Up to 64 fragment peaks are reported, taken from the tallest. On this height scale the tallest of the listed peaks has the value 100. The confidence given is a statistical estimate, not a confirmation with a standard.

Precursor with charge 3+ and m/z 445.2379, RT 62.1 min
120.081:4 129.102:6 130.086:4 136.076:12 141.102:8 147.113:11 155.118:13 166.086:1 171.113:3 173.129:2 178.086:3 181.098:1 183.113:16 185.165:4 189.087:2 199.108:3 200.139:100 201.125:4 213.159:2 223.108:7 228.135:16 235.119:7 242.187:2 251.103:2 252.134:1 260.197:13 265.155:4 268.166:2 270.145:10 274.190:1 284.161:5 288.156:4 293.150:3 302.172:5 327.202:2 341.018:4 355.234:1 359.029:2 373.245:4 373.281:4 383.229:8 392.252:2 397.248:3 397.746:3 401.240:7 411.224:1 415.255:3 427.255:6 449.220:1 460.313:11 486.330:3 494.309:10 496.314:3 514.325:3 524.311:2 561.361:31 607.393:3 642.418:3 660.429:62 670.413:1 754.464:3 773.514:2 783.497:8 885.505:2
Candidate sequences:
- YSPTMFLPHIK: secure, 99%
Modifications: none
Formula: C64H96N14O15S
Calculated monoisotopic mass: 1332.6900 Da
Matched intensity: 17%
Protein's organism: Dehalobacter restrictus
Fragment assignments: imm(F) = 120.081, y1-H2O = 129.102, y1-NH3 = 130.086, imm(Y) = 136.076, y1 = 147.113, a2 = 223.108, y2-H2O = 242.187, b2 = 251.103, y2 = 260.197, y4 = 494.309, y5 = 607.393, y6 = 754.464, y7 = 885.505
Likely also present: NIVTSLLK/2 at m/z 444.28, with b2 = 228.135, b3 = 327.202, y3 = 373.281, y4 = 460.313, y5 = 561.361, y6 = 660.429, y7 = 773.514

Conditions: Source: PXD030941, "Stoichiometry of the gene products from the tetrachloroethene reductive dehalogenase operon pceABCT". The biological material was derived from Dehalobacter restrictus. Proteolysis was carried out with trypsin. Recorded with HCD fragmentation (instrument: Orbitrap Exploris 480).